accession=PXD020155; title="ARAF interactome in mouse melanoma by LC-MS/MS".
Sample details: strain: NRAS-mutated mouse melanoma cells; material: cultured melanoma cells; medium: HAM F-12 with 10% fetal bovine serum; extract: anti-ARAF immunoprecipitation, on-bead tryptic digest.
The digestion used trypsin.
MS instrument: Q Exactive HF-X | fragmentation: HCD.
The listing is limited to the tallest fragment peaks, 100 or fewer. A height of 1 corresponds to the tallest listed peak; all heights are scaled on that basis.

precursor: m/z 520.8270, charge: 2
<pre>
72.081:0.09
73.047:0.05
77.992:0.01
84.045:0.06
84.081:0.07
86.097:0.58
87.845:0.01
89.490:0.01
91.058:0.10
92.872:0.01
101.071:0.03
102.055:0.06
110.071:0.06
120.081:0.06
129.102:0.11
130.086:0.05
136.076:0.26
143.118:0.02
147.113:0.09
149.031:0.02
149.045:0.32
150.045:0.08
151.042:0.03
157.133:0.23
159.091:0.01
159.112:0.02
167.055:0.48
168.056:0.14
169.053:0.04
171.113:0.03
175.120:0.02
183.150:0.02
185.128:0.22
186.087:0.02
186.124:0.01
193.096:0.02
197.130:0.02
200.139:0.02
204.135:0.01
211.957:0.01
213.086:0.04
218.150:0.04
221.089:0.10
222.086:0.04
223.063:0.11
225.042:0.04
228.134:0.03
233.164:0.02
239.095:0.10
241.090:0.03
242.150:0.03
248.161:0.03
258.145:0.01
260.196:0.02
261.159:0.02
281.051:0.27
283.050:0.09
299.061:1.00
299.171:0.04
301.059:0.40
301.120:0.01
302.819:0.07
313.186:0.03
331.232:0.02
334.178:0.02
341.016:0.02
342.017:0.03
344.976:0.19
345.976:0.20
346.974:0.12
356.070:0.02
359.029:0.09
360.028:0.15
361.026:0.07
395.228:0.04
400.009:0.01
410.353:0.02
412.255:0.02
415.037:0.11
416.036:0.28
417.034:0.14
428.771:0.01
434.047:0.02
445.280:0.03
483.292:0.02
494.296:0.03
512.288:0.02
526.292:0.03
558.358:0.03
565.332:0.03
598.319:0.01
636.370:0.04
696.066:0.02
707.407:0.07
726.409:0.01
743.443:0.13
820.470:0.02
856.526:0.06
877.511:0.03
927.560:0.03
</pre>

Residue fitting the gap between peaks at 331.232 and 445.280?
With a residue mass of 114.043, asparagine (N) matches the gap of 114.048.

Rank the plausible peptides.
LALGQINIAK 0.99

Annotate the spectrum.
86.097  imm L/I
157.133  a2
185.128  b2
743.443  y7
129.102  y1-H2O
147.113  y1
84.081  imm K-NH3
84.045  imm Q-NH3
856.526  y8
130.086  y1-NH3
218.150  y2
558.358  y5
877.511  b9-NH3
101.071  imm Q
927.560  y9
445.280  y4
200.139  y2-H2O
331.232  y3
483.292  b5
726.409  y7-NH3
428.771  y8^2+

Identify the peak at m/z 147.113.
m/z 147.113 represents y1, namely the last residue (K), charge 1+.

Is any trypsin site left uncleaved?
No site was missed.

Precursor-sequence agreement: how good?
Calculation gives m/z 520.8268, hence an error of +0.4 ppm.